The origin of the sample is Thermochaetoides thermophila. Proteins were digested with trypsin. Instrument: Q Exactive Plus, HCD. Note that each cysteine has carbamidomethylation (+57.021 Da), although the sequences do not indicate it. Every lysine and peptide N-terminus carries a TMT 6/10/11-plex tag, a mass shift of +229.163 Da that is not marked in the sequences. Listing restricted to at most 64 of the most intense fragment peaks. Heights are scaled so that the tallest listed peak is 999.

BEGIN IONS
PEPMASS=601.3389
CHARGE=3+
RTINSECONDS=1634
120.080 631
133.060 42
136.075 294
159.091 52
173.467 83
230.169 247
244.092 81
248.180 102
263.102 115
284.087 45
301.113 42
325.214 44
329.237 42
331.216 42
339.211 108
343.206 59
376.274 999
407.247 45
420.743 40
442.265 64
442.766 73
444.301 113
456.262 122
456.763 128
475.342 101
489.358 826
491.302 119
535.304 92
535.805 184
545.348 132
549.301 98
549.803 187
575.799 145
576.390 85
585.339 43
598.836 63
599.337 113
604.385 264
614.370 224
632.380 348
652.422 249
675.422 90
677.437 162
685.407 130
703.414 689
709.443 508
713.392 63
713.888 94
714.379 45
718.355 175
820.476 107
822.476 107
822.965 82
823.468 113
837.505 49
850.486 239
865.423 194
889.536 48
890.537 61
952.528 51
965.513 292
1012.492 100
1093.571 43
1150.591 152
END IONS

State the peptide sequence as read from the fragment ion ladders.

The precursor has m/z 601.3389 and charge 3+, which gives a neutral mass of 1800.995 Da.

y ladder (C-terminus first), start = water + proton (19.018):
y1 376.274: +357.256 = K(+229.16)
y2 489.358: +113.084 = L/I
y3 652.422: +163.064 = Y
y4 709.443: +57.021 = G
y5 837.505: +128.062 = Q
y6 952.528: +115.023 = D
MH+ exceeds the last y ion by 849.47, corresponding to a gap of unknown composition

b ladder from the N-terminus, baseline proton = 1.007:
b1 331.216: +330.209 = T with the terminal +229.16
b2 444.301: +113.085 = L/I
b3 545.348: +101.047 = T
b4 632.380: +87.032 = S
b5 703.414: +71.034 = A
b6 850.486: +147.072 = F
b7 965.513: +115.027 = D
b8 1093.571: +128.058 = Q
b9 1150.591: +57.020 = G
Subtracting water and the last b ion from MH+: 633.40 = a gap of unknown composition

The assignment is TLTSAFDQGYLK, and calculation gives its mass as 1801.003 Da. Note that the steps do not separate L from I.

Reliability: 0.99
Peak assignments: Imm-F (120.080), Imm-Y (136.075), cleaved tag (230.169), int(DQ) (244.092), int(FD) (263.102), int(DQG) (301.113), b1 (331.216), y1 (376.274), b2 (444.301), y2 (489.358), b3 (545.348), a4 (604.385), b4-H2O (614.370), b4 (632.380), y3 (652.422), a5 (675.422), b5-H2O (685.407), b5 (703.414), y4 (709.443), y5-NH3 (820.476), y5 (837.505), b6 (850.486), y6 (952.528), b7 (965.513), b8 (1093.571), b9 (1150.591)